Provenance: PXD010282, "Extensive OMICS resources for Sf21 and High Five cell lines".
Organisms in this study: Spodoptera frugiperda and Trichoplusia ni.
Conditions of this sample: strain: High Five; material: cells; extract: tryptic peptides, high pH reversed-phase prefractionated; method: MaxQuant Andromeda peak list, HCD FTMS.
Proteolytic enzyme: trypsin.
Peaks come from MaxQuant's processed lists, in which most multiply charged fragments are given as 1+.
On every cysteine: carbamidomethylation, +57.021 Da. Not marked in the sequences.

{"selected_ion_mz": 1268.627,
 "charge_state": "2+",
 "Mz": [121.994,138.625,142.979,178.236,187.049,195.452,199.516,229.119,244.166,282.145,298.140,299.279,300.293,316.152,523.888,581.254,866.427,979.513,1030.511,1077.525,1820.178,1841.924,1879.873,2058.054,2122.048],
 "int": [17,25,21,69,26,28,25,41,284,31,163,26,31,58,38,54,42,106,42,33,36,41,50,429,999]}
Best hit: IDSVPPSPSDTAIIM(ox)YTSGSTGVPK, tentative, 60%
Peak labels: 244.166 = y2, 2122.048 = y21, 229.119 = b2, 316.152 = b3, 298.140 = b3-18, 282.145 = PPS internal, 581.254 = PPSPSD internal